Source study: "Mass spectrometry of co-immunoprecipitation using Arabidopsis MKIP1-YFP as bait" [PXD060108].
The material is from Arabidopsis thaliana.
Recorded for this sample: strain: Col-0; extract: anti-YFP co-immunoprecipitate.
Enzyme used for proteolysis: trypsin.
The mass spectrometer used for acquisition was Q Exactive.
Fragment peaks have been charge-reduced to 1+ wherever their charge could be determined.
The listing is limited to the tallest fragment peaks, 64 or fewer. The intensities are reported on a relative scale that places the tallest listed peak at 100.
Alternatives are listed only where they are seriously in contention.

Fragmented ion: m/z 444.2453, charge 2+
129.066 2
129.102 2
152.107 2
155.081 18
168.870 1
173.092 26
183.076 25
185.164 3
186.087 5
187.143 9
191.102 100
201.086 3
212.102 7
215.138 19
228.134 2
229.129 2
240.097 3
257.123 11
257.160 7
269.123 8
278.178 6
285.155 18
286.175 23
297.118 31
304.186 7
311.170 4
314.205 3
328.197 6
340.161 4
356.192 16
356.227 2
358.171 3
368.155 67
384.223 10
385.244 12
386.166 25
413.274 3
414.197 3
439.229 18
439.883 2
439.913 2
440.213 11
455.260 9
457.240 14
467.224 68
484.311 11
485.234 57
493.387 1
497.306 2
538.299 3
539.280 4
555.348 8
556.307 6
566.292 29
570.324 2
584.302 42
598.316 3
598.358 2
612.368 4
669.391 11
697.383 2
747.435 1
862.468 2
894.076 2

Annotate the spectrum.
y2 = 191.102; y3 = 304.186; b2 = 201.086; b5 = 386.166; b6 = 485.234; b7 = 584.302; b8 = 697.383; y3-H2O = 286.175; y4-H2O = 385.244; y5-H2O = 484.311; y6-H2O = 555.348; y7-H2O = 612.368; y8-H2O = 669.391; b2-H2O = 183.076; b3-H2O = 240.097; b4-H2O = 297.118; b5-H2O = 368.155; b6-H2O = 467.224; b7-H2O = 566.292; a2 = 173.092; a5 = 358.171; a6 = 457.240; a7 = 556.307; internal AG = 129.066; internal AGG = 186.087; internal LT-CO = 187.143; internal LT = 215.138; internal GAV = 228.134; internal AGGA = 257.123; internal GGAV = 285.155; internal VLT = 314.205; internal VVLT = 413.274

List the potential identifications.
1. EAGGAVVLTA | secure

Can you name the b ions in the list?
b2, b5, b6, b7 and b8.

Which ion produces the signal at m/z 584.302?
m/z 584.302 represents b7, namely the first 7 residues (EAGGAVV), charge 1+.

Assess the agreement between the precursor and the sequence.
The computed m/z is 444.2453; the error is therefore +0.1 ppm.

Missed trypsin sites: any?
It has none.